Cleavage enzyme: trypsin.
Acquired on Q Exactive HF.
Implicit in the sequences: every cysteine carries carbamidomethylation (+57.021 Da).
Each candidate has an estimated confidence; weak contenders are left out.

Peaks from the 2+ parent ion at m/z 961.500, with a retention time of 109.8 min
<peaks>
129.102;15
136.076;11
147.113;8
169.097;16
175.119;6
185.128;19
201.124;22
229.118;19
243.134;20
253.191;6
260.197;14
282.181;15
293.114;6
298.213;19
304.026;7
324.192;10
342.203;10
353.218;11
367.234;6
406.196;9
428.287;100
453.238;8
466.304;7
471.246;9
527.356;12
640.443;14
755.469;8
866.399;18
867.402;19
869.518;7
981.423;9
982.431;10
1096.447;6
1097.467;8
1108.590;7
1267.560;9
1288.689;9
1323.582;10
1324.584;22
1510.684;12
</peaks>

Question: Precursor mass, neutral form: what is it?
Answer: 1920.985 Da, where the mass equals 2 times (m/z − 1.00728).

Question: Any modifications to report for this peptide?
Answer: Modified: yes (deamidation on N10).

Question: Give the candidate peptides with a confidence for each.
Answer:
#1 EVLEYYQQNN(+0.98)LVPAIK (95%)

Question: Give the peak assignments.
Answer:
y1	147.113
y2	260.197
y4	428.287
y5	527.356
y6	640.443
y7	755.469
y8	869.518
y11	1288.689
b2	229.118
b3	342.203
b4	471.246
y1-H2O	129.102
y10-NH3	1108.590
b3-H2O	324.192
b4-H2O	453.238
a2	201.124
int(PA)	169.097
int(AI)	185.128
int(LE)	243.134
int(PAI)	282.181
int(EY)	293.114
int(LEY)	406.196
Imm-Y	136.076

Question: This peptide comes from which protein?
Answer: Trigger factor (tig, A0AAI8ML35), residues 396 to 411.

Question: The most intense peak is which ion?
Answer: At m/z 428.287: y4, corresponding to the last 4 residues (PAIK), charge 1+.

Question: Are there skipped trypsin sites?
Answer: None.

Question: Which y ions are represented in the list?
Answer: y1, y2, y4, y5, y6, y7, y8 and y11.